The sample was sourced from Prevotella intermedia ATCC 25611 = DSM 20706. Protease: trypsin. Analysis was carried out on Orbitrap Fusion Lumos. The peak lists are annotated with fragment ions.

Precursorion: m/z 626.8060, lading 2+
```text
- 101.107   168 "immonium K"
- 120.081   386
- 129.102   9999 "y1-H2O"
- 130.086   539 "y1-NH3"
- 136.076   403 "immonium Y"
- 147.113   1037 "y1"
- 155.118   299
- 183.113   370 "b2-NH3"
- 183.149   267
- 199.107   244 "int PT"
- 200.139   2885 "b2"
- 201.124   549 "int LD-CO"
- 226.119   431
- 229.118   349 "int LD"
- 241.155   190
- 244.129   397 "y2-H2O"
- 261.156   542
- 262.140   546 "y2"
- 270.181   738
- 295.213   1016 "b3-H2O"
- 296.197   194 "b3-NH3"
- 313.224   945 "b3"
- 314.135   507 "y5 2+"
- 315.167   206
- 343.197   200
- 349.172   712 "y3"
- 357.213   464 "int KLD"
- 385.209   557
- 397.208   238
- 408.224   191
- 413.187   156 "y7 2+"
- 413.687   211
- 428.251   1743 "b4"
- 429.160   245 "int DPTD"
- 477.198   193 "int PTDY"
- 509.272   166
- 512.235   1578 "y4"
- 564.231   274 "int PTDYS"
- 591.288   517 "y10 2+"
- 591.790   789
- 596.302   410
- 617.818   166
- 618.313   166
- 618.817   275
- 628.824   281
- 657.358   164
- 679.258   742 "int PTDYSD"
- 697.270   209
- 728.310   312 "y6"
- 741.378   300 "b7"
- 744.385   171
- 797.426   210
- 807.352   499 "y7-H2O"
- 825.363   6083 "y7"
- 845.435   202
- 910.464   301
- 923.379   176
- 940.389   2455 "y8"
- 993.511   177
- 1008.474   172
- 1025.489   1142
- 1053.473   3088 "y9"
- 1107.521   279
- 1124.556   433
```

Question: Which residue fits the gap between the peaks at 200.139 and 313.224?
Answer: Gap of 113.085 observed, consistent with residue mass 113.084 for leucine or isoleucine (L/I).

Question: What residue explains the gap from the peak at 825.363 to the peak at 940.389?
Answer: Difference 115.026, in line with aspartate (D) (residue mass 115.027).

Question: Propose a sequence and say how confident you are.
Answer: AKLDPTDYSDK (prob. 99%)
Likely co-fragmented peptide: KVDNSLSTFNK, 2+, precursor 626.83. Ions: y2 at 261.156; b3 at 343.197; y3 at 408.224; y4 at 509.272; y5 at 596.302; b6 at 657.358; b7 at 744.385; b8 at 845.435; y8 at 910.464; y9 at 1025.489; y10 at 1124.556